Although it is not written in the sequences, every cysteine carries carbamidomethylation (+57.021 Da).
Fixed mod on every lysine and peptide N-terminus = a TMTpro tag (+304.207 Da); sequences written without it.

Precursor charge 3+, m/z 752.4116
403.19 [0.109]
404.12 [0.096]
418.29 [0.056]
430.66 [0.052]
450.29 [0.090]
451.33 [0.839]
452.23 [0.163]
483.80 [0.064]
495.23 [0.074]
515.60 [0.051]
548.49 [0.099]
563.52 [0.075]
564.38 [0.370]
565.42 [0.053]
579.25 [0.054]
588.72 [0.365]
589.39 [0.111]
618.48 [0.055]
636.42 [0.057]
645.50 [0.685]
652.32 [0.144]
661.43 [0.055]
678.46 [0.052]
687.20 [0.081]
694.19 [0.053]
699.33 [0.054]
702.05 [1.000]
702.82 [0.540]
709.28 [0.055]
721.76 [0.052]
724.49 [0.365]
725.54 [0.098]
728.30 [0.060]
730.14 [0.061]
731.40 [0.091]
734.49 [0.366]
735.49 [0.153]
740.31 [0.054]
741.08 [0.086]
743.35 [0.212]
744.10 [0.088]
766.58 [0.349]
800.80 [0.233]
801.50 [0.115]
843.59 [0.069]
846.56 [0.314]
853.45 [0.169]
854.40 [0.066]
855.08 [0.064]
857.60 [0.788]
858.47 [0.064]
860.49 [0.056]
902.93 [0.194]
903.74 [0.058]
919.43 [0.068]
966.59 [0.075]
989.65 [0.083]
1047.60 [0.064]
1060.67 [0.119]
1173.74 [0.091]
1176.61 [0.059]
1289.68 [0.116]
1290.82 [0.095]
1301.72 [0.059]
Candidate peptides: {"EVQEEQEILECLK": "secure"}
Modified residues: only the fixed ones; Formula: C85[13C]14H165N19[15N]4O33S; Mass error: +5.2 ppm; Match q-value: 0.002; Protein's organism: Homo sapiens; Residues the ladder does not order: E1-Q3
What each peak is:
- b9^2, 702.05
- y1, 451.33
- b8^2, 645.50
- y2, 564.38
- y3, 724.49
- b7^2, 588.72
- b10^2, 766.58
- b11^2, 846.56
- b12^2, 902.93
- y4, 853.45
- y1+i, 452.23
- b8, 1289.68
- y3+i, 725.54
- b8+i, 1290.82
- y5, 966.59
- b5, 919.43
- y4+i, 854.40
- y5^2, 483.80
- b6, 1047.60
- b7, 1176.61
- b8-H2O^2, 636.42
- b3, 661.43
- y2+i, 565.42

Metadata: The sample was obtained from Homo sapiens. Experimental condition: strain: HEK293A; material: cells; extract: streptavidin pulldown of biotinylated proteins; multiplexed conditions: Galphaq(Q209L)-TurboID, Galphaq(wild type)-TurboID, TurboID-CaaX control. The proteins underwent trypsin digestion. Mass spectrometer Orbitrap Fusion, fragmentation CID. Fragments were measured at unit resolution, so match them within 0.5 m/z.